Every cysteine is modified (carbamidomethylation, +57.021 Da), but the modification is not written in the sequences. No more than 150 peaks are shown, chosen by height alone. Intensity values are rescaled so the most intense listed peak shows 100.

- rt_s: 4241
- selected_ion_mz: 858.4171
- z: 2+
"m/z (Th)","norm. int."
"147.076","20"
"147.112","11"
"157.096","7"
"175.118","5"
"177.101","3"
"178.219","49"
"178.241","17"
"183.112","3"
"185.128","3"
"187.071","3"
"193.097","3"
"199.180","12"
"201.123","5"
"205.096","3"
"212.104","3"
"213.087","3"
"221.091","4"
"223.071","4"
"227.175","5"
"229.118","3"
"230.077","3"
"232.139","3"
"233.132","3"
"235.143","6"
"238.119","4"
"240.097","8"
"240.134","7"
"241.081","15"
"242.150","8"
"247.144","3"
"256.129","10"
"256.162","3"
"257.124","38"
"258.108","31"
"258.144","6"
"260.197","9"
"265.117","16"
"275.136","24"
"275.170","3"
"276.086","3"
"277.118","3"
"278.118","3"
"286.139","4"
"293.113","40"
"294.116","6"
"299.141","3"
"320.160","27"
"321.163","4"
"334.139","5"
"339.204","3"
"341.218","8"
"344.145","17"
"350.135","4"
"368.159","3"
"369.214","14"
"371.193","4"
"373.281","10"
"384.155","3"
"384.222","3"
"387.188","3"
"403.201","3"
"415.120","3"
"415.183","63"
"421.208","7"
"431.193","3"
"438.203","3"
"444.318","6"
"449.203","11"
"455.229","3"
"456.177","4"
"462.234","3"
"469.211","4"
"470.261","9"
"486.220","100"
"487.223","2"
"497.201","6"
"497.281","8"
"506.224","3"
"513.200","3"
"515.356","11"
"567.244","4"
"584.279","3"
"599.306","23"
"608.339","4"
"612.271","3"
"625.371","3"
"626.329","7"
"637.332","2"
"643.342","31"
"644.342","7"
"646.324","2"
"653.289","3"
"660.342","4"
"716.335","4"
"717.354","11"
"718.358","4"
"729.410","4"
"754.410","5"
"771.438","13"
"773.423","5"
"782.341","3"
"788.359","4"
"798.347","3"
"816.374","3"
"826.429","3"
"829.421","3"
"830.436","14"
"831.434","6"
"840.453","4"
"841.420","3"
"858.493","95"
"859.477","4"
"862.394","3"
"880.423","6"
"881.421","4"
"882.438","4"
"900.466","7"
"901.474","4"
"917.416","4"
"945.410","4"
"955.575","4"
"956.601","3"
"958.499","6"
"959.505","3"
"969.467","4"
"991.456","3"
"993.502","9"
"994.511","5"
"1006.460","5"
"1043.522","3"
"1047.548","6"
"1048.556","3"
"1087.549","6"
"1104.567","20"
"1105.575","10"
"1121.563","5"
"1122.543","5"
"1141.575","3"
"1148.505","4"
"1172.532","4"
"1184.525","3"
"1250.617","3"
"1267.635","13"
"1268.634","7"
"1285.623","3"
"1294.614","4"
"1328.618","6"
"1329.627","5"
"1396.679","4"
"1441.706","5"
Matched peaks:
y(2)-H2O	257.124
y(2)-NH3	258.108
y(6)	643.342
b(3)	320.160
y(2)	275.136
y(10)	1104.567
y(1)	147.076
int(PSAI)	369.214
y(7)	771.438
y(11)	1267.635
b(4)	449.203
int(PSA)	256.129
y(10) 13C	1105.575
b(2)	157.096
y(11) 13C	1268.634
a(4)	421.208
y(8)	900.466
y(6) 13C	644.342
int(EYGF)	497.201
y(9)	1047.548
b(12)	1328.618
y(10)-NH3	1087.549
b(12) 13C	1329.627
b(13)	1441.706
y(7)-NH3	754.410
int(GFE)	334.139
y(8) 13C	901.474
y(12)	1396.679
int(PSA-H2O)	238.119
int(YEY)	456.177
b(8)	945.410
int(EYG)	350.135
y(3)-NH3	371.193
b(3) 13C	321.163
int(KPSA)	384.222
int(GFEK)	462.234
y(11)-NH3	1250.617
int(YEYG)	513.200
y(9) 13C	1048.556
int(YGF)	368.159
b(5)	612.271
b(7)-H2O	798.347
b(4)-H2O	431.193
First choice: GVYEYGFEKPSAIQQ, probability 99%
Chemical formula: C79H114N18O25
Explained intensity: 31%
Bonds covered: 11 of 14
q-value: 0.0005
Cleavage: one end was not made by the enzyme
Order not fixed by the main ion series: G1-V2, P10-A12

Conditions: The sample originates from Arabidopsis thaliana. The sample: strain: Col-0; method: IP-MS, 140 min gradient, Orbitrap. Proteolysis was carried out with trypsin. The fragmentation method was HCD.